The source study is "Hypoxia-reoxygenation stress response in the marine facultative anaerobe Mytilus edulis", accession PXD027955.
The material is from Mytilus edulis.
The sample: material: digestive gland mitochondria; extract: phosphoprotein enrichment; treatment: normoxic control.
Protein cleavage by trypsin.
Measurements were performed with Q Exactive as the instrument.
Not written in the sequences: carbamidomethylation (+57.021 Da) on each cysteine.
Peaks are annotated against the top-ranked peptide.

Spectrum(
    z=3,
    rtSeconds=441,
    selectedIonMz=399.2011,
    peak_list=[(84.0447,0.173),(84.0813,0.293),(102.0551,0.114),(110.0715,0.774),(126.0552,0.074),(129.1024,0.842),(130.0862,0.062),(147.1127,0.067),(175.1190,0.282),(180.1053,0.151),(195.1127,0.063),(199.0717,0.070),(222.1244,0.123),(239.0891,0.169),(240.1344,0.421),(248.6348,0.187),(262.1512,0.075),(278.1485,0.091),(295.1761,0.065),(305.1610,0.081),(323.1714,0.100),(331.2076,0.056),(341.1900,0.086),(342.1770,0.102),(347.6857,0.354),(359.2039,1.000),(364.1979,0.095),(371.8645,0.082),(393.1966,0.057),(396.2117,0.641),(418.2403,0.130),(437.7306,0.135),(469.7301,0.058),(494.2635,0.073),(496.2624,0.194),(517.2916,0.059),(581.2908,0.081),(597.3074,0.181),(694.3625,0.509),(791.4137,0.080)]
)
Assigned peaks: 175.12 y1; 262.15 y2; 359.20 y3; 180.11 y3^2; 496.26 y4; 248.63 y4^2; 597.31 y5; 694.36 y6; 347.69 y6^2; 791.41 y7; 396.21 y7^2; 469.73 y8^2; 341.19 y3-18; 342.18 y3-17; 437.73 y8-64^2; 240.13 b2-18; 102.06 a1; 393.20 p-18^3; 195.11 int. PP; 84.04 immonium E-18; 84.08 immonium K-17; 110.07 immonium H
Best match: EKM[Oxidation]PPTHPSR (prob. 99%)
PTMs: oxidation on M3
Elemental formula: C50H82N16O16S
Monoisotopic mass: 1194.5815 Da
Error: -0.1 ppm
Bonds covered: 8 of 9
Protein match: YWHAB_Q_Z (MEDL_42393, A0A8S3TGS3)
Position in protein: 166-175
Measured neutral mass: 1194.581 Da